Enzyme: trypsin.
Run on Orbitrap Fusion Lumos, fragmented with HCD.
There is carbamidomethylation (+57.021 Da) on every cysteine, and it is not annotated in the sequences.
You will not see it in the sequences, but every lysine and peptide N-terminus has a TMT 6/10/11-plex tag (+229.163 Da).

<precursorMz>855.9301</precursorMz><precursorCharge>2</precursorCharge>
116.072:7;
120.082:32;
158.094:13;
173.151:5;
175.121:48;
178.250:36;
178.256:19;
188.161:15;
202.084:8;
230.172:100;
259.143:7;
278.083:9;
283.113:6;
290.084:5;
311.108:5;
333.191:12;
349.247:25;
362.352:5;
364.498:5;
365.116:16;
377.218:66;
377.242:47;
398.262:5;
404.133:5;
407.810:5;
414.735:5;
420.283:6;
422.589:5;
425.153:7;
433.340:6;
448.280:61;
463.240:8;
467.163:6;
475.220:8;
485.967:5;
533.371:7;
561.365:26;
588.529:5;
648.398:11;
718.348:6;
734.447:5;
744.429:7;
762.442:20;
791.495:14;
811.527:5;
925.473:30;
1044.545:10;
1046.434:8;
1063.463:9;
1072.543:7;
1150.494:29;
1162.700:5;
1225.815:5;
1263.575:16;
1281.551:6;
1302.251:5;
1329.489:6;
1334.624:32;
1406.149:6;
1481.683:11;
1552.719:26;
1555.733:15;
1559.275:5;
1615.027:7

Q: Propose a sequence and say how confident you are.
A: FAISNM[Dioxidation]FFDTTR
Reliability: 0.90

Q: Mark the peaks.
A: 230.172 is whole tag, 377.218 is y3, 448.280 is b2, 175.121 is y1, 377.242 is b1, 120.082 is immonium F, 925.473 is b6, 1150.494 is y9, 561.365 is b3, 349.247 is a1, 762.442 is b5, 1263.575 is y10, 365.116 is int(SNM[Dioxidation]), 158.094 is y1-NH3, 648.398 is b4, 1044.545 is a7, 278.083 is int(NM[Dioxidation]), 1063.463 is y8, 475.220 is y4-NH3, 202.084 is int(SN), 1046.434 is y8-NH3, 1072.543 is b7, 425.153 is int(NM[Dioxidation]F), 744.429 is b5-H2O, 533.371 is a3, 259.143 is y2-NH3, 283.113 is int(M[Dioxidation]F-CO), 420.283 is a2, 734.447 is a5, 311.108 is int(M[Dioxidation]F)